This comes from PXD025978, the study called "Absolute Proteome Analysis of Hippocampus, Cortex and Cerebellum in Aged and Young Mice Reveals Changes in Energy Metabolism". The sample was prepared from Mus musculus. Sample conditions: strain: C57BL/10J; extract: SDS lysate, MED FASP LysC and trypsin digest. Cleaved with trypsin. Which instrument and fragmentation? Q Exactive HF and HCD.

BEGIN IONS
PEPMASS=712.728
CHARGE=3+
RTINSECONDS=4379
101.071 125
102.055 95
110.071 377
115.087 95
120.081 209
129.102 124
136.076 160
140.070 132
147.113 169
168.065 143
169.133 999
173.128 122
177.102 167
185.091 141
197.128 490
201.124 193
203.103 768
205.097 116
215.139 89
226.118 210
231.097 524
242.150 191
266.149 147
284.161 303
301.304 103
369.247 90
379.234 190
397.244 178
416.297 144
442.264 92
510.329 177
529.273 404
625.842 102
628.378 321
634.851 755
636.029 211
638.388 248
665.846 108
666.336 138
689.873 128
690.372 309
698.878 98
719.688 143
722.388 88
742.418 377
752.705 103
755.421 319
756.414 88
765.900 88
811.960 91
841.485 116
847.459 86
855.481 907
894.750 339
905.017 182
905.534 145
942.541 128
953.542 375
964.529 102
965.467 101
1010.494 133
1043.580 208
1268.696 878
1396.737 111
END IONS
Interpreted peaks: internal-PV-28 (169.13) | y15^2+ (855.48) | y11 (1268.70) | a2 (203.10) | y11^2+ (634.85) | b2 (231.10) | internal-PV (197.13) | y6 (742.42) | y17^2+ (953.54) | y5 (628.38) | y13^2+ (755.42) | y12-17^2+ (690.37) | internal-PVS (284.16) | internal-PVSILQ (638.39) | y17^3+ (636.03) | internal-QP (226.12) | y9 (1043.58) | internal-SI (201.12) | internal-LQ (242.15) | y16^2+ (905.02) | internal-PVSI (397.24) | internal-PVSIL (510.33) | y1 (147.11) | internal-PVS-18 (266.15) | y3 (416.30) | y8 (942.54) | y12-18^2+ (689.87) | Imm-Q (101.07) | y1-18 (129.10) | internal-SI-28 (173.13) | y7 (841.49) | y12 (1396.74) | y11-18^2+ (625.84) | y12^2+ (698.88) | Imm-E (102.06) | internal-SILQ (442.26) | y14^2+ (811.96)
Match: TEPVSILQPQTTVNPDRIK (very high)
Mods: none | Molecular formula: C93H158N26O31 | Backbone bonds with an ion: 14 of 18 | Species: Mus musculus